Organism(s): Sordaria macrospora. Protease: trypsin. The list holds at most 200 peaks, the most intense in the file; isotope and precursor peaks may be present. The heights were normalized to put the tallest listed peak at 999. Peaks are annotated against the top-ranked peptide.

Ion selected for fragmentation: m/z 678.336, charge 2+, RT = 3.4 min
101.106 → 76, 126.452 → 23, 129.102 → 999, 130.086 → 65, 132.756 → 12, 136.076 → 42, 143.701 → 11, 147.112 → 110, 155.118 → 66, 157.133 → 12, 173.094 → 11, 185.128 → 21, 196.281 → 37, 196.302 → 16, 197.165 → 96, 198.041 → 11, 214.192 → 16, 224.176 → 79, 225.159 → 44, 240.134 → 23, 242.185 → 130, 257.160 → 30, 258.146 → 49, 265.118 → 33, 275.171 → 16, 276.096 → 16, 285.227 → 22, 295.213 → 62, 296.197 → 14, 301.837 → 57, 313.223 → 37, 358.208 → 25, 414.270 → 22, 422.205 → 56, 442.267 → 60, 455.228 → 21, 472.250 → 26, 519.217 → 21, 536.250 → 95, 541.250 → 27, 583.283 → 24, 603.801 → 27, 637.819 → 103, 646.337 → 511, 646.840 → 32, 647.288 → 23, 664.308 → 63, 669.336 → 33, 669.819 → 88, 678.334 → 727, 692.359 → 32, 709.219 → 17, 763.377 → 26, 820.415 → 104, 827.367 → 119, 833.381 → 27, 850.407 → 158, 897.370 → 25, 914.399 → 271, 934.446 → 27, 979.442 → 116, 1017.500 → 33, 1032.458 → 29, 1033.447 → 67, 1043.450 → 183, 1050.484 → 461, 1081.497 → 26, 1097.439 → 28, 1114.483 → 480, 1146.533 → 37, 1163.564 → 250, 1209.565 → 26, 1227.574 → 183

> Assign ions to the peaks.
ion	m/z
y1+	147.112
y2+	275.171
y3+	422.205
y4+	536.250
y5+	664.308
y6+	827.367
y7+	914.399
y8+	1043.450
y9+	1114.483
y10+	1227.574
b2+	242.185
b3+	313.223
b4+	442.267
b6+	692.359
b7+	820.415
b9+	1081.497
b9++	541.250
b10+	1209.565
y1-H2O+	129.102
y1-NH3+	130.086
y2-H2O+	257.160
y2-NH3+	258.146
y3-CH4SO+	358.208
y4-CH4SO+	472.250
y4-NH3+	519.217
y5-NH3+	647.288
y7-CH4SO+	850.407
y7-NH3+	897.370
y8-CH4SO+	979.442
y9-CH4SO+	1050.484
y10-CH4SO+	1163.564
b2-H2O+	224.176
b2-NH3+	225.159
b3-H2O+	295.213
b3-NH3+	296.197
b9-CH4SO+	1017.500
a1+	101.106
a2+	214.192
a3+	285.227
a4+	414.270
prec-CH4SO++	646.337
prec-H2O++	669.336
prec-NH3++	669.819
prec++	678.334
internal LA-CO	157.133
internal LA	185.128
immonium Y	136.076
prec-CH4SO++ 13C	646.840

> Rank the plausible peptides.
1) KLAESYQNM[Oxidation]QK (99%)

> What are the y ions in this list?
y1, y2, y3, y4, y5, y6, y7, y8, y9 and y10.

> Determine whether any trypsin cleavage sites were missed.
No cut occurred after K1, so the count is 1.

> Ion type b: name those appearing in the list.
b2, b3, b4, b6, b7, b9 and b10.